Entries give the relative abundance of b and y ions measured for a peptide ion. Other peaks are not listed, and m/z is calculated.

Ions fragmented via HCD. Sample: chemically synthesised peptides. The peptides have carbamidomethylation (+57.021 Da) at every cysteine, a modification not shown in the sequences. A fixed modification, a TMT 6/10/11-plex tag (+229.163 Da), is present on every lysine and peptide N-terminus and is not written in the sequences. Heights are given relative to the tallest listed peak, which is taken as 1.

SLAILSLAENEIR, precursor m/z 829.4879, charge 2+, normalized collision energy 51
[
501.323 : 1.00 <b_3>
317.202 : 0.81 <b_1>
430.286 : 0.66 <b_2>
175.119 : 0.58 <y_1>
614.407 : 0.54 <b_4>
288.203 : 0.38 <y_2>
727.492 : 0.17 <b_5>
814.524 : 0.13 <b_6>
531.289 : 0.09 <y_4>
417.246 : 0.03 <y_3>
731.368 : 0.02 <y_6>
844.452 : 0.02 <y_7>
931.484 : 0.02 <y_8>
1044.568 : 0.02 <y_9>
660.331 : 0.01 <y_5>
]

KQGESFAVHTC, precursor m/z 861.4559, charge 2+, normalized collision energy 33
[
653.382 : 1.00 <b_8++>
603.848 : 0.98 <b_7++>
721.911 : 0.62 <b_9++>
417.155 : 0.54 <y_3>
1305.757 : 0.52 <b_8>
1206.688 : 0.49 <b_7>
568.329 : 0.24 <b_6++>
772.435 : 0.21 <b_10++>
280.096 : 0.18 <y_2>
587.428 : 0.14 <b_1>
1135.651 : 0.13 <b_6>
179.048 : 0.10 <y_1>
494.795 : 0.08 <b_5++>
901.551 : 0.08 <b_4>
988.583 : 0.06 <b_5>
516.224 : 0.05 <y_4>
587.261 : 0.05 <y_5>
715.487 : 0.05 <b_2>
821.361 : 0.03 <y_7>
1442.816 : 0.03 <b_9>
]

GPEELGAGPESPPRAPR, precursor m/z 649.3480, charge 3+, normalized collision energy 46
[
642.330 : 1.00 <b_4>
513.287 : 0.50 <b_3>
175.119 : 0.47 <y_1>
812.435 : 0.37 <b_6>
287.192 : 0.32 <b_1>
343.209 : 0.18 <y_3>
755.414 : 0.18 <b_5>
272.172 : 0.17 <y_2>
390.727 : 0.17 <y_7++>
940.494 : 0.17 <b_8>
347.211 : 0.14 <y_6++>
883.472 : 0.14 <b_7>
693.415 : 0.11 <y_6>
780.448 : 0.08 <y_7>
532.286 : 0.05 <y_10++>
596.363 : 0.05 <y_5>
298.685 : 0.04 <y_5++>
384.244 : 0.04 <b_2>
503.775 : 0.04 <y_9++>
886.462 : 0.04 <b_16++>
717.378 : 0.03 <y_14++>
830.426 : 0.03 <y_16++>
1063.564 : 0.03 <y_10>
172.108 : 0.02 <y_3++>
499.310 : 0.02 <y_4>
567.804 : 0.02 <y_11++>
652.857 : 0.02 <y_13++>
909.490 : 0.02 <y_8>
1006.543 : 0.02 <y_9>
1134.601 : 0.02 <y_11>
1191.623 : 0.02 <y_12>
]

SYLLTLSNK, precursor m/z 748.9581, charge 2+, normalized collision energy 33
[
791.482 : 1.00 <y_5>
593.350 : 0.88 <b_3>
577.351 : 0.74 <y_3>
706.434 : 0.72 <b_4>
480.266 : 0.57 <b_2>
904.567 : 0.56 <y_6>
807.481 : 0.49 <b_5>
690.435 : 0.48 <y_4>
317.202 : 0.47 <b_1>
376.276 : 0.34 <y_1>
920.565 : 0.30 <b_6>
1017.651 : 0.30 <y_7>
490.319 : 0.29 <y_2>
1180.714 : 0.29 <y_8>
1007.597 : 0.22 <b_7>
1121.640 : 0.08 <b_8>
]

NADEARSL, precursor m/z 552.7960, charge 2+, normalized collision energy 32
[
530.277 : 1.00 <b_3>
659.320 : 0.94 <b_4>
446.272 : 0.90 <y_4>
575.315 : 0.77 <y_5>
443.733 : 0.64 <b_6++>
219.134 : 0.27 <y_2>
730.357 : 0.22 <b_5>
487.249 : 0.20 <b_7++>
761.379 : 0.17 <y_7>
344.213 : 0.15 <b_1>
415.250 : 0.09 <b_2>
690.342 : 0.07 <y_6>
132.102 : 0.04 <y_1>
375.235 : 0.04 <y_3>
]

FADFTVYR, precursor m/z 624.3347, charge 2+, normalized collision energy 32
[
563.303 : 1.00 <b_3>
685.367 : 1.00 <y_5>
175.119 : 0.67 <y_1>
811.419 : 0.56 <b_5>
910.487 : 0.47 <b_6>
871.431 : 0.28 <y_7>
377.239 : 0.22 <b_1>
1073.551 : 0.22 <b_7>
710.371 : 0.19 <b_4>
448.276 : 0.08 <b_2>
800.394 : 0.08 <y_6>
338.182 : 0.06 <y_2>
437.251 : 0.03 <y_3>
538.298 : 0.03 <y_4>
]

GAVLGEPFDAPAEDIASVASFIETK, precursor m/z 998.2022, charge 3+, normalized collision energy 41
[
756.445 : 1.00 <b_6>
1115.593 : 0.45 <b_9>
1186.631 : 0.39 <b_10>
457.297 : 0.29 <b_3>
477.323 : 0.29 <y_2>
570.381 : 0.29 <b_4>
606.366 : 0.25 <y_3>
376.276 : 0.24 <y_1>
627.403 : 0.21 <b_5>
719.450 : 0.21 <y_4>
1024.588 : 0.20 <y_7>
953.551 : 0.16 <y_6>
358.229 : 0.13 <b_2>
866.518 : 0.12 <y_5>
1000.567 : 0.07 <b_8>
1210.688 : 0.05 <y_9>
120.081 : 0.04 <immonium F>
853.498 : 0.04 <b_7>
1281.725 : 0.04 <y_10>
287.192 : 0.03 <b_1>
1123.656 : 0.03 <y_8>
1598.790 : 0.03 <b_14>
1354.720 : 0.02 <b_12>
]

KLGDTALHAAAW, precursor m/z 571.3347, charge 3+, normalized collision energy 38
[
579.368 : 1.00 <b_7++>
522.826 : 0.56 <b_6++>
436.784 : 0.12 <b_4++>
487.308 : 0.09 <b_5++>
205.097 : 0.06 <y_1>
276.134 : 0.04 <y_2>
647.898 : 0.04 <b_8++>
683.416 : 0.02 <b_9++>
1044.645 : 0.02 <b_6>
1157.729 : 0.02 <b_7>
]

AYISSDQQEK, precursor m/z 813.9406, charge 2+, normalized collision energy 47
[
301.207 : 1.00 <b_1>
464.271 : 0.70 <b_2>
376.276 : 0.27 <y_1>
577.355 : 0.19 <b_3>
505.318 : 0.15 <y_2>
866.446 : 0.15 <b_6>
664.387 : 0.09 <b_4>
761.435 : 0.08 <y_4>
633.377 : 0.06 <y_3>
994.504 : 0.05 <b_7>
]

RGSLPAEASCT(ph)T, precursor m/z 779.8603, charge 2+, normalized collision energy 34
[
470.774 : 1.00 <b_7++>
549.809 : 0.80 <b_9++>
506.293 : 0.78 <b_8++>
643.409 : 0.46 <b_4>
629.824 : 0.37 <b_10++>
940.541 : 0.35 <b_7>
1098.610 : 0.29 <b_9>
1011.578 : 0.21 <b_8>
720.331 : 0.16 <b_11++>
406.253 : 0.13 <b_6++>
811.499 : 0.12 <b_6>
386.271 : 0.10 <b_1>
530.325 : 0.09 <b_3>
120.066 : 0.06 <y_1>
461.110 : 0.06 <y_3>
548.142 : 0.05 <y_4>
916.312 : 0.05 <y_8>
443.293 : 0.03 <b_2>
1258.641 : 0.03 <b_10>
619.179 : 0.02 <y_5>
]

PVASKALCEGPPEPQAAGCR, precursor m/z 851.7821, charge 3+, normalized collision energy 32
[
736.421 : 1.00 <b_10++>
897.995 : 0.91 <b_13++>
759.357 : 0.79 <y_7>
707.910 : 0.77 <b_9++>
563.373 : 0.47 <b_7++>
643.389 : 0.35 <b_8++>
541.756 : 0.33 <y_10++>
1139.526 : 0.33 <y_11>
1082.505 : 0.28 <y_10>
985.452 : 0.24 <y_9>
506.831 : 0.23 <b_6++>
175.119 : 0.20 <y_1>
1064.527 : 0.19 <y_18++>
471.313 : 0.15 <b_5++>
426.291 : 0.13 <b_2>
784.947 : 0.13 <b_11++>
392.171 : 0.12 <y_3>
1190.114 : 0.12 <b_19++>
497.328 : 0.11 <b_3>
463.208 : 0.10 <y_4>
570.267 : 0.08 <y_11++>
1029.009 : 0.08 <y_17++>
1268.569 : 0.07 <y_12>
1428.599 : 0.07 <y_13>
1010.551 : 0.06 <b_15++>
1046.069 : 0.06 <b_16++>
584.361 : 0.04 <b_4>
833.474 : 0.04 <b_12++>
]